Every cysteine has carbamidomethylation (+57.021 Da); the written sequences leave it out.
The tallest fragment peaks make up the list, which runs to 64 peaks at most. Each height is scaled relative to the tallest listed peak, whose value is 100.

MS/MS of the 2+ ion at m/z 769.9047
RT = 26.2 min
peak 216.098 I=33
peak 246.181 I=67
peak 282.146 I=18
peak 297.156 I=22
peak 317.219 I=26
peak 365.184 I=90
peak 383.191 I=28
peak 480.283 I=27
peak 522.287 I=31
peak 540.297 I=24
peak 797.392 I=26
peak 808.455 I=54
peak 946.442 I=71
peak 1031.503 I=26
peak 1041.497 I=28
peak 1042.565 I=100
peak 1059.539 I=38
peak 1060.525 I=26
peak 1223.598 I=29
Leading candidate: [Gln->pyro-Glu]-QAVTNPHNTLYAVK (0.99)
Chemical formula: C69H107N19O21
Precursor error: +3.9 ppm
Intensity explained: 76%
Bonds covered: 8 of 13
Fragment assignments: 216.098 -> TN internal | 246.181 -> y2 | 282.146 -> b3 | 317.219 -> y3 | 365.184 -> b4-H2O | 383.191 -> b4 | 480.283 -> y4 | 808.455 -> y7 | 946.442 -> b9 | 1041.497 -> b10-H2O | 1042.565 -> y9 | 1059.539 -> b10

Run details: Protease for the digest: trypsin. Spectra from Q Exactive, fragmentation method HCD.